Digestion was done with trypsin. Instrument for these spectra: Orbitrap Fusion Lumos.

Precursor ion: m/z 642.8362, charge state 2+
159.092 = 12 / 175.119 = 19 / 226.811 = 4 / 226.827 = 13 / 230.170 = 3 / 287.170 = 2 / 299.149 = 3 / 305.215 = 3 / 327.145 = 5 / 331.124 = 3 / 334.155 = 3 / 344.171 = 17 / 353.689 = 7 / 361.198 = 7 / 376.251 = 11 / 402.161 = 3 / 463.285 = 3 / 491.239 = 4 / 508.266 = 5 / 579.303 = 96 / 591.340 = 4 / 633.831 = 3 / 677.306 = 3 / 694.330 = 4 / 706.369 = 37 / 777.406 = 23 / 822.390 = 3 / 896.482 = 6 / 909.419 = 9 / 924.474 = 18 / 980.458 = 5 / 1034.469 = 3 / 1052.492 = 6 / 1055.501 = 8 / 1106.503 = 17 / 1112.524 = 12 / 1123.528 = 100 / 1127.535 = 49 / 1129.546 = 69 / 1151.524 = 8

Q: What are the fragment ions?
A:
* 175.12 = y1
* 361.20 = y2
* 508.27 = y3
* 579.30 = y4
* 694.33 = y5
* 822.39 = y6
* 909.42 = y7
* 376.25 = b1
* 463.29 = b2
* 591.34 = b3
* 706.37 = b4
* 777.41 = b5
* 924.47 = b6
* 344.17 = y2-NH3
* 491.24 = y3-NH3
* 677.31 = y5-NH3
* 896.48 = a6
* 633.83 = p-H2O++
* 331.12 = int SQD
* 334.16 = int FW
* 402.16 = int SQDA
* 159.09 = immonium W
* 305.22 = intact tag

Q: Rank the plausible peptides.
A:
1) [TMTpro]-ASQDAFWR | 99%

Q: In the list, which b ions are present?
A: b1, b2, b3, b4, b5 and b6.

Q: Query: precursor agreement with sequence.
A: Theory gives m/z 642.8364; the error is then -0.4 ppm.